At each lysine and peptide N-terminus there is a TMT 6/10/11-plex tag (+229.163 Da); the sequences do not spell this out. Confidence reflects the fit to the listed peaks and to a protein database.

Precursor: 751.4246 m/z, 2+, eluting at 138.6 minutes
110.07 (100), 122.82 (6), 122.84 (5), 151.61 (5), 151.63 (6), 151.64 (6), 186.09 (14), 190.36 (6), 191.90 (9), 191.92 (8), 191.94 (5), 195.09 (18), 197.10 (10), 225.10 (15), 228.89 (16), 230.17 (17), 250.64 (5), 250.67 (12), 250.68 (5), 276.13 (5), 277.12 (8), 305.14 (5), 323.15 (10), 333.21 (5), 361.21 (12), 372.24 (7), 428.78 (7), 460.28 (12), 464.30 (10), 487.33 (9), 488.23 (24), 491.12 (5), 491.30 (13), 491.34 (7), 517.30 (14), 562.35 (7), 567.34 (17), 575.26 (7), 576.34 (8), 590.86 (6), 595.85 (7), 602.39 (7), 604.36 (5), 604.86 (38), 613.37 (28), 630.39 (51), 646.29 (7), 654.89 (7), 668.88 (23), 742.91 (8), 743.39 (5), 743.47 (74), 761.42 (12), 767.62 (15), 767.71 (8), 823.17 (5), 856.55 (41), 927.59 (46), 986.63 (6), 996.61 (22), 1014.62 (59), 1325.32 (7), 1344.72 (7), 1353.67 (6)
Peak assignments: imm. H = 110.07, b5 = 743.47, b8 = 1014.62, b4 = 630.39, b7 = 927.59, b6 = 856.55, b10^2+ = 604.86, y4 = 488.23, b11^2+ = 668.88, b8-18 = 996.61, int HG = 195.09, b9-18^2+ = 567.34, whole tag = 230.17, int SH = 225.10, int GQ = 186.09, b3 = 517.30, b1 = 361.21, b2 = 460.28, int SH-28 = 197.10, int HGQ = 323.15, p-17^2+ = 742.91, b9^2+ = 576.34, y2-17 = 277.12, y6 = 646.29, y5 = 575.26, b10-18^2+ = 595.85, a4 = 602.39, a8 = 986.63, a1 = 333.21, y2-18 = 276.13
Proposed peptide: MVGIILASHGQF
Certainty: 99%
Other candidates: nothing close
Modifications: only the fixed ones | Chemical formula: C66[13C]4H113N16[15N]O17S | Monoisotopic mass: 1500.8326 Da | Error: +1.4 ppm | Share of listed intensity explained: 71% | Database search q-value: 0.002 | Taxon: Lacticaseibacillus rhamnosus | Termini: one end was not made by the enzyme | Stretches of unproven order: none

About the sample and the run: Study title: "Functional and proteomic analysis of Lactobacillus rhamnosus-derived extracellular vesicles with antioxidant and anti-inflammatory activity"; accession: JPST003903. Organism: Lacticaseibacillus rhamnosus. The study compares the proteomes of naturally secreted extracellular vesicles (EVs) and artificially generated cell-derived vesicles (CDVs) from a water kefir isolate of Lactobacillus rhamnosus. The vesicle types were also compared in antioxidant and anti-inflammatory cell assays. Six samples were TMT 6-plex labelled and pooled into one LC-MS/MS run. Recorded for this sample: strain: BS-Pro-8 (KCTC 15876BP); material: bacterial vesicles (extracellular vesicles and cell-derived vesicles, pooled); method: TMT 6-plex, nano-LC C18, Orbitrap Exploris 480; tmt channels: extracellular vesicles and cell-derived vesicles. Proteolysis was carried out with trypsin. Frag. method: HCD.